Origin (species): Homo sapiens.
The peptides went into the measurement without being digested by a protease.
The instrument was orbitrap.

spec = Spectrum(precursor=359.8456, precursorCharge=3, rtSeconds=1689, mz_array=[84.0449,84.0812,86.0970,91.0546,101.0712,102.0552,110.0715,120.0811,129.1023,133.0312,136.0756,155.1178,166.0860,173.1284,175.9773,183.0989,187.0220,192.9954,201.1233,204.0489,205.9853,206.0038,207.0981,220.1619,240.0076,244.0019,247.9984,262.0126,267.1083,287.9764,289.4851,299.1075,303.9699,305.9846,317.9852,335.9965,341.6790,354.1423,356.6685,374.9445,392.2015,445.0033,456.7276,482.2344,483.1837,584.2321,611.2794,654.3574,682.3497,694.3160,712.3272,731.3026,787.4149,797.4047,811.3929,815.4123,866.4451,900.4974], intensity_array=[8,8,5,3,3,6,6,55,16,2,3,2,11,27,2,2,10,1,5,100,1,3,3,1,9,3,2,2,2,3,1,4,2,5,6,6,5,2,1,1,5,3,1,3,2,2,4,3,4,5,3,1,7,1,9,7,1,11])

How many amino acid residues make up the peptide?
9 residues in total.

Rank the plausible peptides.
TVKSEHETF
Chance of being right: 0.95

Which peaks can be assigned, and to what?
* 84.0449 = imm E-H2O
* 84.0812 = imm K-NH3
* 102.0552 = imm E
* 110.0715 = imm H
* 120.0811 = imm F
* 166.0860 = y1
* 173.1284 = a2
* 201.1233 = b2
* 341.6790 = b6++
* 354.1423 = SEH internal
* 456.7276 = b8++
* 482.2344 = KSEH internal
* 483.1837 = SEHE internal
* 654.3574 = a6
* 682.3497 = b6
* 731.3026 = y6-H2O
* 811.3929 = b7